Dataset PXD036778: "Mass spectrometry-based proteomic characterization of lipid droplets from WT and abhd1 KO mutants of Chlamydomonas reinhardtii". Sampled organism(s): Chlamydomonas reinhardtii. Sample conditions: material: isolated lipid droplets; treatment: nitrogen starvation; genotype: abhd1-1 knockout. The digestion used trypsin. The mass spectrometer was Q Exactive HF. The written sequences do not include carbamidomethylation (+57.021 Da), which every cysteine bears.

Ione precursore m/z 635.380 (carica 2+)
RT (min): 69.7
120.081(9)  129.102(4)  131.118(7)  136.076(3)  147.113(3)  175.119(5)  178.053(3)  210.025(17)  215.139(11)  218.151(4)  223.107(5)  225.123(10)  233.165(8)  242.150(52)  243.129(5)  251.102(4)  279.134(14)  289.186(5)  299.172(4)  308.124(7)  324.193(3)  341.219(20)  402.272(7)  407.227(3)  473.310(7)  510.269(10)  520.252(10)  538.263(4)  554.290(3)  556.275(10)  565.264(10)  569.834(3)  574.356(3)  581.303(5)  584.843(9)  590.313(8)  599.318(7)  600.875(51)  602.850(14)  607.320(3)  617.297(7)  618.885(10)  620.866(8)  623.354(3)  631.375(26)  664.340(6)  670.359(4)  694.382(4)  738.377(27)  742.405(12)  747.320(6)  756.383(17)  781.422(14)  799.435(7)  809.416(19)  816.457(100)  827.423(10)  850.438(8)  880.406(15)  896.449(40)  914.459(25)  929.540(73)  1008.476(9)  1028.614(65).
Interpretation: LQVLGQGTALAAK (99%)
Formula: C56H100N16O17
Explained intensity: 46%
Bonds covered: 10 of 12
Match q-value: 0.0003
Order taken from the database: L1-Q2, G5-Q6
Identified fragments:
ion	m/z
y9	816.46
y10	929.54
y11	1028.61
b2	242.15
y7	631.38
b3	341.22
y8-NH3	742.41
b2-NH3	225.12
y9-NH3	799.44
y5	473.31
y4	402.27
y3	289.19
y1-H2O	129.10
y2	218.15
int LGQ	299.17
b3-NH3	324.19
y1	147.11
y12-H2O^2+	569.83
y6	574.36